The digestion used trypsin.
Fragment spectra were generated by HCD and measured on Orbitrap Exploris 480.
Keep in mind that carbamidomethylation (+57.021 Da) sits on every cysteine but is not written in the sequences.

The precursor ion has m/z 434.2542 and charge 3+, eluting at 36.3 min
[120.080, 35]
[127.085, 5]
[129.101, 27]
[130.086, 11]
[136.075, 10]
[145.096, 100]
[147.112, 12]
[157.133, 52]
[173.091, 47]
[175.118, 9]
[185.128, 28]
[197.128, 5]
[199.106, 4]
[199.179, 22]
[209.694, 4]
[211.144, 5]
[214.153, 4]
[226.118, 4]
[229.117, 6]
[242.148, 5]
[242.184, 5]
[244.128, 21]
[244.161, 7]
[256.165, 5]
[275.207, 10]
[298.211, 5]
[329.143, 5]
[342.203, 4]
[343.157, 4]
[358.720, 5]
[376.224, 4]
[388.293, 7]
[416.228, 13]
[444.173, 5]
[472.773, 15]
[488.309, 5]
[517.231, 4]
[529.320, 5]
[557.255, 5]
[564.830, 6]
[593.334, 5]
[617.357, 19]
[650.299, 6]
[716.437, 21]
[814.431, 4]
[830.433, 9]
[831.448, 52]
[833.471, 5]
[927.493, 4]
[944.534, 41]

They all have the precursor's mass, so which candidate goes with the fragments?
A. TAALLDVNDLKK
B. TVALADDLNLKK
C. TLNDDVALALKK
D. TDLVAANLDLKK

TAALLDVNDLKK, labeled A. Matched b and y ions: 14 for A, 3 for B, 3 for C and 3 for D.

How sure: near certain, 99%
What each peak is: y1-H2O 129.10; y1-NH3 130.09; a2 145.10; y1 147.11; internal-AL-CO 157.13; b2 173.09; internal-AL 185.13; b3-H2O 226.12; internal-LD 229.12; internal-LK 242.18; b3 244.13; internal-AAL 256.17; y2 275.21; internal-ALL 298.21; internal-DVN 329.14; internal-LLD 342.20; internal-NDL 343.16; y6++ 358.72; y3 388.29; y7++ 416.23; internal-DVND 444.17; y8++ 472.77; y9++ 529.32; y10++ 564.83; y5 617.36; y6 716.44; y7-NH3 814.43; y7 831.45; y8 944.53